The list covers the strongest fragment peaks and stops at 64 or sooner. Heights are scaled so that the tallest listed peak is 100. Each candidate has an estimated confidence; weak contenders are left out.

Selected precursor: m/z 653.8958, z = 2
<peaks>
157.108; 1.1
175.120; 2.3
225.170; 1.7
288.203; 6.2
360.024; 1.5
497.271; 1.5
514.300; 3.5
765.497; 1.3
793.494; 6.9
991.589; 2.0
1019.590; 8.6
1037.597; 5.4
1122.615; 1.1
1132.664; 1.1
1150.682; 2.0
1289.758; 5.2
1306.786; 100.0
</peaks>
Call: RLPALLEPELR (0.99)
Mods: none; Formula: C59H103N17O16; Monoisotopic mass: 1305.7769 Da; Precursor error: +0.1 ppm; Intensity explained: 94%; Bonds covered: 5 of 10; Source protein: Uncharacterized protein LOC113506598 (LOC113506598, A0A7E5WYH3); Position in protein: 590-600; Protein's organism: Trichoplusia ni; Stretches of unproven order: P3-E7, P8-E9
Peak annotations:
y1+: 175.120
y2+: 288.203
y4+: 514.300
y9+: 1037.597
y10+: 1150.682
b7+: 793.494
b9+: 1019.590
b10+: 1132.664
y1-H2O+: 157.108
y4-NH3+: 497.271
a7+: 765.497
a9+: 991.589
parent+: 1306.786

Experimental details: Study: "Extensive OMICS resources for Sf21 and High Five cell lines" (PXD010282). The study covers Spodoptera frugiperda and Trichoplusia ni. Sample conditions: strain: High Five; material: cells; extract: tryptic peptides, high pH reversed-phase prefractionated; method: MaxQuant Andromeda peak list, HCD FTMS. Peptides were generated by digestion with trypsin. Multiply charged fragments may be listed at their singly charged m/z, since the data were charge-deconvoluted.